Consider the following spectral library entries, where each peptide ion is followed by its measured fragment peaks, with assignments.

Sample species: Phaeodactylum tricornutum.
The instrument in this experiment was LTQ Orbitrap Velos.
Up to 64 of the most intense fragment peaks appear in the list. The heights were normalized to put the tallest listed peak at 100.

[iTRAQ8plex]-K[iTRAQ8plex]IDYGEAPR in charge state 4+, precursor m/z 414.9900
369.256 [100] = b(1)²⁺
483.311 [88] = b(3)²⁺
529.271 [57] = y(5)
136.075 [49] = Y immonium
343.207 [30] = y(3)
409.590 [30]
153.109 [25]
692.334 [23] = y(6)
472.249 [21] = y(4)
807.361 [17] = y(7)
425.797 [16] = b(2)²⁺
482.810 [16]
409.918 [14]
272.171 [14] = y(2)
368.754 [11]
201.183 [10]
661.415 [10]
175.118 [9] = y(1)
219.193 [9]
251.102 [9]
451.314 [8]
593.355 [7] = b(5)²⁺
255.145 [7] = y(2)-NH3
187.070 [7] = internal GE
322.237 [6]
401.584 [6]
322.543 [6]
229.117 [5] = internal ID
374.220 [5]
346.668 [5] = y(6)²⁺
305.210 [5] = tag ion
160.088 [4]
584.347 [4] = b(5)-H2O²⁺
499.299 [4]
657.876 [4] = b(6)²⁺
246.505 [4]
402.267 [3]
162.094 [3]
425.306 [3]
518.279 [3]
102.054 [3] = E immonium
405.742 [3]
411.801 [3]
571.119 [3]
921.415 [3]
511.263 [3] = y(5)-H2O
395.913 [3]
376.893 [3]
203.183 [3]
262.497 [2]
128.819 [2]
186.582 [2]
739.011 [2]
106.715 [2]
269.741 [2]
1967.947 [2]
244.917 [2]
261.453 [2]
388.295 [2]
140.903 [2]
168.119 [2]
157.194 [2]
243.696 [2]
408.866 [2]
Confidence in the match: firm, 99%

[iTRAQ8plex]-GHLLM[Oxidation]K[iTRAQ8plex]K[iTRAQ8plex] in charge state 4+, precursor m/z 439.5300
250.148 [100] = b(2)²⁺
499.288 [99] = b(2)
423.530 [89] = precursor-CH4SO⁴⁺
306.690 [74] = b(3)²⁺
540.369 [70] = y(4)-CH4SO²⁺
483.827 [66] = y(3)-CH4SO²⁺
423.780 [57] = precursor-CH4SO⁴⁺ isotope
515.826 [55] = y(3)²⁺
572.368 [52] = y(4)²⁺
362.229 [39] = b(1)
442.308 [39] = y(2)²⁺
110.071 [38] = H immonium
451.314 [34] = y(1)
236.151 [31]
596.911 [20] = y(5)-CH4SO²⁺
292.692 [20]
471.293 [20] = a(2)
219.194 [19]
161.110 [19]
484.307 [17]
201.183 [17]
221.194 [17]
157.097 [17]
423.279 [16]
612.371 [16] = b(3)
203.183 [16]
158.081 [15]
163.098 [14]
628.911 [14] = y(5)²⁺
159.104 [14]
162.094 [12]
436.750 [12] = b(5)²⁺
435.026 [10] = precursor-H2O⁴⁺
726.447 [10]
462.969 [9]
532.334 [9]
305.204 [9] = tag ion
153.106 [9]
163.111 [9]
199.180 [9]
662.446 [9]
515.328 [8]
775.529 [8]
536.999 [8]
530.996 [8]
483.328 [8]
349.235 [8]
141.093 [8]
539.868 [7]
571.867 [7]
147.110 [7]
538.339 [7]
839.529 [6]
693.951 [6]
145.100 [6]
160.088 [6]
381.915 [6] = y(4)³⁺
419.029 [6]
435.600 [5] = b(6)³⁺
388.745 [5]
404.751 [5]
725.948 [5]
470.316 [5]
223.201 [5]
Confidence in the match: firm, 99%

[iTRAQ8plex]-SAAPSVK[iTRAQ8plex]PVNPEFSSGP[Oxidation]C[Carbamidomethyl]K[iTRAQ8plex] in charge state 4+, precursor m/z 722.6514
625.387 [100] = b(7)²⁺
780.470 [58] = b(10)²⁺
534.317 [27] = b(3)
893.518 [26] = b(12)²⁺
617.391 [23]
674.412 [22]
311.172 [20] = internal PVN
520.338 [17]
848.476 [15]
309.199 [15]
624.887 [15]
761.444 [13]
391.211 [13] = y(4)²⁺
227.103 [13] = internal PE
219.194 [13]
995.545 [11]
451.315 [11] = y(1)
362.701 [11] = y(3)²⁺
201.183 [10]
463.281 [8] = b(2)
537.267 [7] = internal PVNPE
221.194 [7]
1961.757 [6]
337.709 [6]
967.055 [6] = b(13)²⁺
509.272 [6]
945.562 [5]
199.108 [5] = internal PE-CO
709.450 [5]
434.726 [5] = y(5)²⁺
212.103 [5] = internal NP
374.172 [5] = internal PEF
305.215 [5] = tag ion
781.422 [5] = y(4)
127.086 [5]
718.403 [4] = b(5)
817.473 [4] = b(6)
1031.587 [4]
716.461 [4] = internal PSVK[iTRAQ8plex]
203.184 [4]
779.973 [4]
169.134 [4] = internal PV-CO
1002.063 [4] = b(14)-NH3²⁺
341.146 [4] = internal NPE
1249.767 [4] = b(7)
1817.717 [4]
197.128 [4] = internal PV
145.109 [4]
616.384 [4] = b(7)-H2O²⁺
724.397 [4] = y(3)
611.390 [3]
1010.568 [3] = b(14)²⁺
611.326 [3]
161.111 [3]
893.019 [3]
627.341 [3]
880.022 [3]
443.193 [3]
141.094 [3]
147.110 [3]
143.100 [3]
953.059 [3]
167.082 [3]
461.203 [3] = internal PEFS
Confidence in the match: firm, 99%

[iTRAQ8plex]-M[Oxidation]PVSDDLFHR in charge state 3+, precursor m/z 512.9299
452.243 [100] = b(1)
169.133 [67] = internal PV-CO
889.413 [64] = y(7)
153.107 [34]
388.245 [31]
175.118 [28] = y(1)
572.331 [25] = y(4)
226.625 [18]
305.209 [17] = tag ion
687.359 [16] = y(5)
110.071 [13] = H immonium
802.382 [11] = y(6)
459.244 [10] = y(3)
1085.535 [10] = y(9)
312.175 [9] = y(2)
295.149 [8] = y(2)-NH3
988.479 [8] = y(8)
278.689 [7]
451.243 [6]
310.686 [6]
491.597 [6] = precursor-CH4SO³⁺
872.386 [5] = y(7)-NH3
197.127 [4] = internal PV
252.145 [4]
871.395 [3] = y(7)-H2O
318.093 [3] = internal SDD
229.155 [3]
145.101 [3]
158.092 [3] = y(1)-NH3
284.160 [3] = internal PVS
147.110 [3]
431.174 [2] = internal SDDL
152.605 [2]
360.249 [2]
553.315 [2]
126.160 [2]
474.258 [2]
682.871 [2]
1346.430 [2]
273.331 [2]
1002.989 [2]
1342.207 [2]
361.220 [2]
139.087 [2]
134.019 [2]
442.231 [2]
758.610 [2]
198.550 [2]
899.842 [2]
437.954 [2]
293.872 [2]
423.991 [2]
391.788 [2]
201.997 [2]
239.232 [2]
243.148 [2]
361.265 [2]
569.057 [2]
438.002 [2]
210.063 [2]
555.321 [2]
110.308 [2]
131.626 [2]
324.169 [2]
Confidence in the match: firm, 99%